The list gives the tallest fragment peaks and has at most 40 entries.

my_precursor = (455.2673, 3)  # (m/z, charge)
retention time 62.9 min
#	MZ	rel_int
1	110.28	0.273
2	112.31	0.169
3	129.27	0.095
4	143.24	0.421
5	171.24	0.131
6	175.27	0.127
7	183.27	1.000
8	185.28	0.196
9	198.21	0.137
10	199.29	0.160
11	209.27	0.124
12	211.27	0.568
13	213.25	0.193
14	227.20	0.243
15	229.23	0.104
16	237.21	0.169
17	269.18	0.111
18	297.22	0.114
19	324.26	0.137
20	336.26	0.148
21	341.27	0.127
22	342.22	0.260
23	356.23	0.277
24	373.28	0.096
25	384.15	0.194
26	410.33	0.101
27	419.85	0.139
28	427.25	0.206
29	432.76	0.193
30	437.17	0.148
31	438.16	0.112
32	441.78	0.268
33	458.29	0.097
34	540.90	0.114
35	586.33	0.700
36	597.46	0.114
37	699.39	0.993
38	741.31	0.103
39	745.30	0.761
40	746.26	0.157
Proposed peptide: GLIVVHPMTALGR
ID confidence: confident, 98%
Not ruled out: none found
Molecular formula: C61H106N18O15S
Matched intensity: 30%
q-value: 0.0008
Observed mass: 1362.780 Da
Fragment ions: 745.30 = y7 | 586.33 = b12-18(2+) | 143.24 = a2 | 441.78 = y8(2+) | 746.26 = y7 isotope | 171.24 = b2 | 175.27 = y1 | 597.46 = y11(2+) | 540.90 = y10(2+) | 373.28 = y7(2+)

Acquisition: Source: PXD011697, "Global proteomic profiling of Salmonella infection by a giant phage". Sample from Salmonella phage SPN3US. Conditions of this sample: material: cells; medium: M9CA medium with glucose. Peptides were generated by digestion with trypsin. Acquisition instrument: Orbitrap Fusion Lumos. Low-resolution MS/MS; allow 0.5 m/z on fragment masses.